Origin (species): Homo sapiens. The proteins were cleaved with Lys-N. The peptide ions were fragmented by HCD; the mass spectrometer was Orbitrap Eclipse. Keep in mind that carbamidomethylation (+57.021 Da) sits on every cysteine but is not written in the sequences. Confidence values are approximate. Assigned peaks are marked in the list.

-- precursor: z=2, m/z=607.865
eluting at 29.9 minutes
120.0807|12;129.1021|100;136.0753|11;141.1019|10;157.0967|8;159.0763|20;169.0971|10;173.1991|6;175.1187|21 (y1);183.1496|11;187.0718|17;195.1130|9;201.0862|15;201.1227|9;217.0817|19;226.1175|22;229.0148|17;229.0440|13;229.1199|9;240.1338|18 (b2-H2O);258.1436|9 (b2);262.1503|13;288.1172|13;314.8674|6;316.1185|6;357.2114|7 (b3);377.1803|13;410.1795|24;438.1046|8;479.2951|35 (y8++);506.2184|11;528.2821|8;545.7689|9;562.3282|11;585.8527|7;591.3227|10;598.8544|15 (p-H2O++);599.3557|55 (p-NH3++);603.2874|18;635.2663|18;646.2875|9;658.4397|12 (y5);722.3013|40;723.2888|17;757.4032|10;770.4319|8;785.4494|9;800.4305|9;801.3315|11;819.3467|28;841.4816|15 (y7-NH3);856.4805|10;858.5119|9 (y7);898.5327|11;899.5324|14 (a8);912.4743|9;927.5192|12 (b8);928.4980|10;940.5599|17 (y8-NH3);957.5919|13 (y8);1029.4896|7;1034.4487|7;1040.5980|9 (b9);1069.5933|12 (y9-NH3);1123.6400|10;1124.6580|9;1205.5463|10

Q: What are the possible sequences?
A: KEVAELTRLR - 0.99
Looks chimeric with: KKLIAGAESPQPASGSSPSEEDRS [z=4] - y2 262.15, y4 506.22, y7 819.35, b9 898.53, b11 1123.64